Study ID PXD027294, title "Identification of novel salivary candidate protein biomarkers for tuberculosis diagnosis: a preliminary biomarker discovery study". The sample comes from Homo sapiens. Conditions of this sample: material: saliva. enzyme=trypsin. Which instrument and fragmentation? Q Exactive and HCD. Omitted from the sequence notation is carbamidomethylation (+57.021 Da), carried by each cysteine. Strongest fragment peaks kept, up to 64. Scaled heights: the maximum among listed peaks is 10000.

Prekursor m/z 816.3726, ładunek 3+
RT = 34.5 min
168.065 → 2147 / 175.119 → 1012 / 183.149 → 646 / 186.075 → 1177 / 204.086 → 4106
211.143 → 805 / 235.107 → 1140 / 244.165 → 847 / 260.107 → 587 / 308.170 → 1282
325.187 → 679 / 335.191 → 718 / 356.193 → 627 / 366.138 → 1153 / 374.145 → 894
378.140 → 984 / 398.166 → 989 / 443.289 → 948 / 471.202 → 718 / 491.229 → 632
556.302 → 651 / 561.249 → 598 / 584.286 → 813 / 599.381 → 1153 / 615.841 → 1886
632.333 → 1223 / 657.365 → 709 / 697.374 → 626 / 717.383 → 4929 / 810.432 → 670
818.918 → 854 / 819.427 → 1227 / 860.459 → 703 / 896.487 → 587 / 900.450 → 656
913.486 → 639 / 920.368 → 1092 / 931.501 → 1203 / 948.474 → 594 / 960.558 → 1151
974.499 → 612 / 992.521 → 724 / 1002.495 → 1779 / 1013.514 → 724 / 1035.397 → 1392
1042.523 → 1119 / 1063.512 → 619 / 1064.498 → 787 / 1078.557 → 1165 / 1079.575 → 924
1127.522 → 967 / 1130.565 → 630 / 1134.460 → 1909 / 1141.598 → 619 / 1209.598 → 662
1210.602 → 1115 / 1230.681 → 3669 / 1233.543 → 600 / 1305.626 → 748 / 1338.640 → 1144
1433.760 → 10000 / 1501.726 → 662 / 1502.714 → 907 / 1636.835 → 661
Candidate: LGHIN(HexNAc2Hex5)FTISTK
Chance of being right: 0.90
Mods: an N-glycan of composition HexNAc2Hex5 on N5
Intensity explained: 45%
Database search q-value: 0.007
From protein: Alpha-2-macroglobulin-like protein 1 (A2ML1, A8K2U0)
Taxon: Homo sapiens
Precursor neutral mass: 2446.096 Da
Order not shown by the fragments: L1-H3, N5-I8, S9-K11
Fragment matches: 168.065 (ox HexNAc-2H2O), 186.075 (ox HexNAc-H2O), 204.086 (ox HexNAc), 308.170 (b3), 335.191 (y3), 366.138 (ox HexHexNAc), 615.841 (Y0²⁺), 717.383 (Y1²⁺), 810.432 (y7), 818.918 (Y2²⁺), 819.427 (Y2²⁺ isotope), 896.487 (b8), 1230.681 (Y0), 1433.760 (Y1), 1636.835 (Y2)